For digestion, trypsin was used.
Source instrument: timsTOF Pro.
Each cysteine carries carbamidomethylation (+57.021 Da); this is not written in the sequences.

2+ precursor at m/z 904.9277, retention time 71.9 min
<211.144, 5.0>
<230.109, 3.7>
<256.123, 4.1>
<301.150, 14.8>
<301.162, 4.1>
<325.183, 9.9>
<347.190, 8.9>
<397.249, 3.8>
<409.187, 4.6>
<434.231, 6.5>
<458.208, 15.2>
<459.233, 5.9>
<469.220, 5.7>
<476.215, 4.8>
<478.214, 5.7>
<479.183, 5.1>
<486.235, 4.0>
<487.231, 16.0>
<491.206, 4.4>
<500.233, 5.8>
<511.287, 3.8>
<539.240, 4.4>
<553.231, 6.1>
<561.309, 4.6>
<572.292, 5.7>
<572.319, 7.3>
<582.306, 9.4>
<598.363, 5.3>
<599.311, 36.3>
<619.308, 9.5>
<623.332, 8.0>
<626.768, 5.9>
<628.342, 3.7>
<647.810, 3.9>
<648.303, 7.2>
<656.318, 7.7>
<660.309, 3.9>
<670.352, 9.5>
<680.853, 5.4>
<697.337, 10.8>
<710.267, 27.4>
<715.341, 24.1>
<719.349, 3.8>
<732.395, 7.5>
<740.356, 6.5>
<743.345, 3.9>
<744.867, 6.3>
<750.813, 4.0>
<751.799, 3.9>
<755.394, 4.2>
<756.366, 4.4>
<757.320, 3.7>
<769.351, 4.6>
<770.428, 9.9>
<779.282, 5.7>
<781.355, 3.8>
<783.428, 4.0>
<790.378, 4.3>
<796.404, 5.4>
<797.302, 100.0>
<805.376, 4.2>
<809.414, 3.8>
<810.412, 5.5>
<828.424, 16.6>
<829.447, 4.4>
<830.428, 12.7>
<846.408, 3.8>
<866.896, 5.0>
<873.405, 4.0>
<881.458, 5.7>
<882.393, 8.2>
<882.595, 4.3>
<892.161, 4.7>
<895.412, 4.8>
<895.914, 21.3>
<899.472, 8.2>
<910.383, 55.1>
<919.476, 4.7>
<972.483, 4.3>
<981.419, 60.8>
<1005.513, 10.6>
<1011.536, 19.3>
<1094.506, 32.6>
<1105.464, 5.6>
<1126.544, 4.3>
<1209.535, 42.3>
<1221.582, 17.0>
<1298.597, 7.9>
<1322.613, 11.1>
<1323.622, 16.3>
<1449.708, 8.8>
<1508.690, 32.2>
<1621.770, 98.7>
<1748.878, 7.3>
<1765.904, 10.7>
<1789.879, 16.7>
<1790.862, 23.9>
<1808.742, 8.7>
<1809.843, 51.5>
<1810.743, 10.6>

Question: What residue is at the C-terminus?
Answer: The residue is arginine (R).

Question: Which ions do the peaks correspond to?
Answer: {"b2": 230.109, "b3": 301.150, "a4": 459.233, "b4-H2O": 469.220, "int(AWLD)": 486.235, "b4": 487.231, "y8 2+": 491.206, "y9-NH3 2+": 539.240, "b5-H2O": 582.306, "b6-H2O": 697.337, "y5": 710.267, "b6": 715.341, "y6-H2O": 779.282, "y13-H2O 2+": 781.355, "y13 2+": 790.378, "y6": 797.302, "b7-H2O": 810.412, "b7": 828.424, "b8-H2O": 881.458, "precursor-H2O 2+": 895.914, "b8": 899.472, "y7": 910.383, "y8": 981.419, "y9": 1094.506, "y10": 1209.535, "y11": 1322.613, "y11 iso1": 1323.622, "y12": 1508.690}

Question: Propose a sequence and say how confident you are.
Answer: TQAWLDLAISCCSQR
Posterior probability: 99%

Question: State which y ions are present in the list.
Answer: y5, y6, y7, y8, y9, y10, y11, y12 and y13.